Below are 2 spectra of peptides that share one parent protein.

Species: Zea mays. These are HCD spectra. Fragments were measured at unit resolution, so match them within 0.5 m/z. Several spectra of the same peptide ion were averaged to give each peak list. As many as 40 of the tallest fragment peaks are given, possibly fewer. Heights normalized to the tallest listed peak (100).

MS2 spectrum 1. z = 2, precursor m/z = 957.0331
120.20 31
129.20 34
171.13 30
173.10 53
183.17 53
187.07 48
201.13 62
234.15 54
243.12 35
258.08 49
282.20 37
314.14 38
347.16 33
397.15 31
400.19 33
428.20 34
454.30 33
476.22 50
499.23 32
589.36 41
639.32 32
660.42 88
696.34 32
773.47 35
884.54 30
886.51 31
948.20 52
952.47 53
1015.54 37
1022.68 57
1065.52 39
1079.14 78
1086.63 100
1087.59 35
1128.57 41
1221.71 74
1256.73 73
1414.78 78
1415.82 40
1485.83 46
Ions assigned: 234.15 -> y2 +SK | 347.16 -> y3 +I | 476.22 -> y4 +E | 589.36 -> y5 +L | 660.42 -> y6 +A | 773.47 -> y7 +I | 886.51 -> y8 +L | 1015.54 -> y9 +E | 1086.63 -> y10 +A | 1256.73 -> y12 +GI | 1414.78 -> y14 +GT | 1485.83 -> y15 +A | 171.13 -> b2 +LG | 428.20 -> b5 +AGE | 499.23 -> b6 +A | 639.32 -> b8-H2O | 696.34 -> b9-H2O | 400.19 -> a5 | 948.20 -> prec-H2O 2+ | 1087.59 -> y10 13C | 1415.82 -> y14 13C
Top hit: LGAGEAGTGIAELIALEISK (prob. 99%)

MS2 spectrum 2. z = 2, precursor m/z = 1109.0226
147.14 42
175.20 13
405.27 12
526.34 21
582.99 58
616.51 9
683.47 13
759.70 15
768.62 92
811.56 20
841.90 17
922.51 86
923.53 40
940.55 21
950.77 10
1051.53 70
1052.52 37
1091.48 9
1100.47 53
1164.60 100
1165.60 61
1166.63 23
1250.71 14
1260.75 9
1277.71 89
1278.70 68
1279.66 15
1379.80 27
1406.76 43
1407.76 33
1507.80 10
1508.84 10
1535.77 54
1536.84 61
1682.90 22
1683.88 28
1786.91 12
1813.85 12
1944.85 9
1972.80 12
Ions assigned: 147.14 -> y1 +K | 811.56 -> y7 | 940.55 -> y8 +E | 922.51 -> b8 | 1051.53 -> b9 +E | 526.34 -> b9 2+ | 1164.60 -> b10 +L | 582.99 -> b10 2+ | 1277.71 -> b11 +I | 1406.76 -> b12 +E | 1535.77 -> b13 +E | 768.62 -> b13 2+ | 1682.90 -> b14 +F | 841.90 -> b14 2+ | 1813.85 -> b15 +M | 1260.75 -> b11-NH3 | 616.51 -> a6 | 1507.80 -> a13 | 1100.47 -> prec-H2O 2+ | 923.53 -> b8 13C | 1052.52 -> b9 13C | 1165.60 -> b10 13C | 1278.70 -> b11 13C | 1407.76 -> b12 13C | 1536.84 -> b13 13C | 1683.88 -> b14 13C
Top hit: RATGEEYDELIEEFMSAVK (prob. 99%)

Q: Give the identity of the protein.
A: NADP-dependent malic enzyme, chloroplastic (MOD1, P16243).

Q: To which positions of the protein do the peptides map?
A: RATGEEYDELIEEFMSAVK (297-315), LGAGEAGTGIAELIALEISK (382-401).

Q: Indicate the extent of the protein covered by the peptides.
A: Coverage by residue: 39 of 636 (6%).